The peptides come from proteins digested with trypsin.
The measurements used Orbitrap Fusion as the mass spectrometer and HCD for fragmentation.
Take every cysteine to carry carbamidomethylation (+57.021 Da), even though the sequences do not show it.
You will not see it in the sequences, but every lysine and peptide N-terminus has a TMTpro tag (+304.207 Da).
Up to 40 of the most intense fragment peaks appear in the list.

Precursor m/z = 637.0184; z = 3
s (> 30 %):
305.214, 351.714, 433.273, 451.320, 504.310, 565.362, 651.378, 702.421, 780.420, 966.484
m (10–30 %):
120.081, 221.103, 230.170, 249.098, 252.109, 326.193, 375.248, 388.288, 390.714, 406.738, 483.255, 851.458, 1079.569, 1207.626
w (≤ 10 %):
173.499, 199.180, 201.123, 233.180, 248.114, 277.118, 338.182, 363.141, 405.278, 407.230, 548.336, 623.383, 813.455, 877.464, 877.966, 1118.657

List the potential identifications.
QAFEADIQHNK (near certain)

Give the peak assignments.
{"451.32": "y1", "565.36": "y2", "702.42": "y3", "351.71": "y3++", "433.27": "b1", "504.31": "b2", "651.38": "b3", "780.42": "b4", "851.46": "b5", "966.48": "b6", "1079.57": "b7", "1207.63": "b8", "548.34": "y2-NH3", "813.46": "y4-NH3", "407.23": "y4-NH3++", "405.28": "a1", "623.38": "a3", "252.11": "HN internal", "277.12": "FE internal", "120.08": "immonium F", "305.21": "whole tag"}

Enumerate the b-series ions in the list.
b1, b2, b3, b4, b5, b6, b7 and b8.

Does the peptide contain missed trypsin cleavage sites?
No, none.